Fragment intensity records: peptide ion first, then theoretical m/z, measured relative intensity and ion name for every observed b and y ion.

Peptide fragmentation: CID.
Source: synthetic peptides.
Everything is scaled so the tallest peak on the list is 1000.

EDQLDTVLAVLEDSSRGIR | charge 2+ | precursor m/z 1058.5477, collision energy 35
345.2245 17 <y3>
373.1354 6 <b3>
486.2195 5 <b4>
501.3256 12 <y4>
516.7753 5 <y9++>
566.3094 13 <y10++>
588.3576 9 <y5>
601.2464 28 <b5>
601.8280 28 <y11++>
658.3701 82 <y12++>
675.3896 336 <y6>
702.2941 11 <b6>
707.9042 31 <y13++>
758.4281 979 <y14++>
790.4166 70 <y7>
801.3625 17 <b7>
815.9416 35 <y15++>
872.4836 36 <y16++>
886.4391 5 <b16++>
914.4465 37 <b8>
914.9498 37 <b17++>
919.4592 48 <y8>
936.5129 1000 <y17++>
971.4918 16 <b18++>
985.4836 90 <b9>
1032.5432 64 <y9>
1084.5521 43 <b10>
1131.6117 26 <y10>
1197.6361 26 <b11>
1202.6488 29 <y11>
1315.7328 27 <y12>
1326.6787 15 <b12>
1414.8013 6 <y13>
1441.7057 13 <b13>
1515.8489 8 <y14>
1528.7377 2 <b14>
1615.7698 2 <b15>
1743.9600 2 <y16>
1771.8708 18 <b16>
1828.8923 2 <b17>
1872.0186 1 <y17>
1941.9763 48 <b18>

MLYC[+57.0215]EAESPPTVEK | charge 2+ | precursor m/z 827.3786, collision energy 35
245.1318 9 <b2>
276.1554 35 <y2>
375.2238 41 <y3>
379.2082 1 <y7++>
408.1952 38 <b3>
476.2715 12 <y4>
479.2480 3 <y9++>
568.2258 30 <b4>
573.3243 43 <y5>
623.7846 36 <y11++>
670.3770 1000 <y6>
697.2684 88 <b5>
705.3163 269 <y12++>
757.4091 514 <y7>
761.8583 20 <y13++>
768.3055 117 <b6>
886.4517 221 <y8>
897.3481 228 <b7>
957.4888 245 <y9>
984.3801 414 <b8>
1081.4329 21 <b9>
1086.5314 145 <y10>
1178.4857 7 <b10>
1246.5620 147 <y11>
1279.5333 51 <b11>
1378.6018 86 <b12>
1409.6254 50 <y12>
1507.6443 44 <b13>
1522.7094 2 <y13>

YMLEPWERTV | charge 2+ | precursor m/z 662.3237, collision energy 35
219.1339 107 <y2>
295.1111 211 <b2>
375.2350 62 <y3>
394.2085 110 <y6++>
408.1952 109 <b3>
504.2776 47 <y4>
515.2719 45 <y8++>
537.2377 331 <b4>
553.2604 29 <b8++>
580.7921 30 <y9++>
603.7842 181 <b9++>
634.2905 30 <b5>
690.3569 20 <y5>
787.4097 1000 <y6>
820.3698 18 <b6>
916.4523 231 <y7>
949.4124 32 <b7>
1029.5364 240 <y8>
1105.5135 32 <b8>
1160.5769 5 <y9>
1206.5612 5 <b9>

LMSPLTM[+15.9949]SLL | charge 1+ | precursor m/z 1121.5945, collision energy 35
332.1638 3 <b3>
332.2180 3 <y3>
429.2166 9 <b4>
479.2534 30 <y4>
542.3007 7 <b5>
580.3011 112 <y5>
643.3484 63 <b6>
693.3851 56 <y6>
790.3838 1000 <b7>
790.4379 1000 <y7>
877.4158 769 <b8>
877.4699 769 <y8>
990.4999 982 <b9>
1008.5104 45 <y9>

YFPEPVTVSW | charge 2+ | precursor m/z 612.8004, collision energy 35
205.0972 260 <y1>
292.1292 840 <y2>
311.1390 107 <b2>
391.1976 396 <y3>
408.1918 38 <b3>
492.2453 650 <y4>
537.2344 621 <b4>
591.3137 418 <y5>
634.2871 24 <b5>
688.3665 835 <y6>
733.3555 785 <b6>
817.4091 43 <y7>
834.4033 603 <b7>
914.4618 125 <y8>
933.4716 1000 <b8>
1020.5037 427 <b9>
1061.5303 3 <y9>

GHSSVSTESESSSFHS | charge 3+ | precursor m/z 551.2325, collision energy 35
185.0795 23 <b4++>
195.0876 31 <b2>
239.1082 2 <y4++>
243.1088 50 <y2>
278.1297 10 <b6++>
282.1197 15 <b3>
326.1403 38 <y6++>
369.1517 31 <b4>
390.1772 170 <y3>
393.1748 109 <b8++>
434.1776 181 <y8++>
468.2201 68 <b5>
477.2092 276 <y4>
498.6989 1000 <y9++>
501.2122 491 <b10++>
555.2521 20 <b6>
564.2413 232 <y5>
588.2442 163 <b12++>
642.2729 16 <y12++>
651.2733 522 <y6>
656.2998 59 <b7>
685.7889 11 <y13++>
705.2944 102 <b14++>
729.3050 54 <y14++>
773.8239 306 <b15++>
780.3159 99 <y7>
785.3424 183 <b8>
867.3479 203 <y8>
872.3745 51 <b9>
996.3905 50 <y9>
1001.4171 14 <b10>
1088.4491 1 <b11>
1175.4811 1 <b12>

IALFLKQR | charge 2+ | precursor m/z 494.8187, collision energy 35
175.1190 40 <y1>
185.1284 155 <b2>
272.6819 28 <y4++>
298.2125 120 <b3>
303.1775 135 <y2>
346.2161 189 <y5++>
402.7581 1000 <y6++>
407.7629 9 <b7++>
431.2725 333 <y3>
438.2767 398 <y7++>
445.2809 141 <b4>
544.3566 432 <y4>
558.3650 54 <b5>
686.4600 20 <b6>
691.4250 490 <y5>
804.5090 243 <y6>
814.5186 41 <b7>
875.5461 38 <y7>